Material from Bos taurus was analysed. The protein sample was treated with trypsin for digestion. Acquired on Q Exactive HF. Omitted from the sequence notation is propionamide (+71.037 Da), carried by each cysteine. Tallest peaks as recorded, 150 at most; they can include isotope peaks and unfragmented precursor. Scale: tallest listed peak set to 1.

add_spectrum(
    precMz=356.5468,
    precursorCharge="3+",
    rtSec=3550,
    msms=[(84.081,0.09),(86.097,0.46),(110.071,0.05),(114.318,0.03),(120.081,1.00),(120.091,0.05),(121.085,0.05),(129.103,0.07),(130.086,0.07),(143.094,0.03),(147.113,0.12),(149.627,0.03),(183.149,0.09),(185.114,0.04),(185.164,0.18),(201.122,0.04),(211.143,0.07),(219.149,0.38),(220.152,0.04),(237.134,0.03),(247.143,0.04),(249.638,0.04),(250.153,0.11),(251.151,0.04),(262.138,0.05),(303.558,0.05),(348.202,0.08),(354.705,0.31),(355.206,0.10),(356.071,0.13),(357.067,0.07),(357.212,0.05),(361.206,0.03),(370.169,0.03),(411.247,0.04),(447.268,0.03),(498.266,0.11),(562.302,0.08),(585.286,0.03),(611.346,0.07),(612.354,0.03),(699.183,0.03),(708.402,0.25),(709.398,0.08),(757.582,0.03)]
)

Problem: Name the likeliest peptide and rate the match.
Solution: FVLPLHVDK (confident, 99%)

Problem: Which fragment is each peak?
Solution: 84.081 is imm(K-NH3), 86.097 is imm(L/I), 110.071 is imm(H), 120.081 is imm(F), 121.085 is imm(F) M+1, 129.103 is y1-H2O, 130.086 is y1-NH3, 147.113 is y1, 183.149 is LP-CO internal, 211.143 is LP internal, 219.149 is a2, 220.152 is a2 M+1, 237.134 is HV internal, 247.143 is b2, 249.638 is y4++, 251.151 is LH internal, 262.138 is y2, 348.202 is PLH internal, 354.705 is y6++, 355.206 is y6++ M+1, 361.206 is y3, 411.247 is y7++, 447.268 is PLHV internal, 498.266 is y4, 611.346 is y5, 612.354 is y5 M+1, 708.402 is y6

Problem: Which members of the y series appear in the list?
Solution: y1, y2, y3, y4, y5, y6 and y7.

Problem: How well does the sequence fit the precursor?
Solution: Calculated m/z: 356.5464; error: +1.0 ppm.

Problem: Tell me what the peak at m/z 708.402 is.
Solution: m/z 708.402 is labelled y6, which refers to the last 6 residues (PLHVDK), charge 1+.

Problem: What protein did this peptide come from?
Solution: Beta-carotene-15,15'-oxygenase (Q4ZHT0), residues 359 to 367; it is shared, with other genes numbering 1.